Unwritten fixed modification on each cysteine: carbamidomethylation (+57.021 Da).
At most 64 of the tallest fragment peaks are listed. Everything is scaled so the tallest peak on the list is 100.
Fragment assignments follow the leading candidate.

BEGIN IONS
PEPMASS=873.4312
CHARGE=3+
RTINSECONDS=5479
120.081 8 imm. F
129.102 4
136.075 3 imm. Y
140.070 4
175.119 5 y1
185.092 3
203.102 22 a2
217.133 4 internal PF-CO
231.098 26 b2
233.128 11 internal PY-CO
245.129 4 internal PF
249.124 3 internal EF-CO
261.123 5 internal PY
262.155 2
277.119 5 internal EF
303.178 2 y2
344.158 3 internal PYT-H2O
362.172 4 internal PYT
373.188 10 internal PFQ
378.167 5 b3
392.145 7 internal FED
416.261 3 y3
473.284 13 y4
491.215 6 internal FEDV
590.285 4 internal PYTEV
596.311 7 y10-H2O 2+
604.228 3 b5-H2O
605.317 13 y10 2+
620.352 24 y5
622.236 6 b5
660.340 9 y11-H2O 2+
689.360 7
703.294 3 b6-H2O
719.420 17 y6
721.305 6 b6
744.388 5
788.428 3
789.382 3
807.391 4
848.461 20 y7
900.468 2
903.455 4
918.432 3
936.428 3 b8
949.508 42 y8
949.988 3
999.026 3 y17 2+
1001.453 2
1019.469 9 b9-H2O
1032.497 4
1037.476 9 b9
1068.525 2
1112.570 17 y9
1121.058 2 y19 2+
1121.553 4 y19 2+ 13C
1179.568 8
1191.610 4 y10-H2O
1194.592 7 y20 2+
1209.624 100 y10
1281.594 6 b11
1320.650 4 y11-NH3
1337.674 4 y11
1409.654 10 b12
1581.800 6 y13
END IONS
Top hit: TEFEDVKSTPFQPYTEVFGLQR - secure
Modified residues: none
Formula: C120H176N28O38
Mass error: +0.7 ppm
Intensity explained: 89%
Backbone bonds with an ion: 17 of 21
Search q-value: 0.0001
Observed mass: 2617.272 Da
Residues the ladder does not order: T1-E2, E4-D5, K7-S8, P10-F11

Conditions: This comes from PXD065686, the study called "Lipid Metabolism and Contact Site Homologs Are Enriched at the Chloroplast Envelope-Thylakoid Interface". Material from Lathyrus oleraceus was analysed. Sample details: material: chloroplast membrane fraction; extract: sucrose gradient membrane fraction, in-gel tryptic digest. Enzyme used for proteolysis: trypsin. For these measurements the instrument was Orbitrap Eclipse.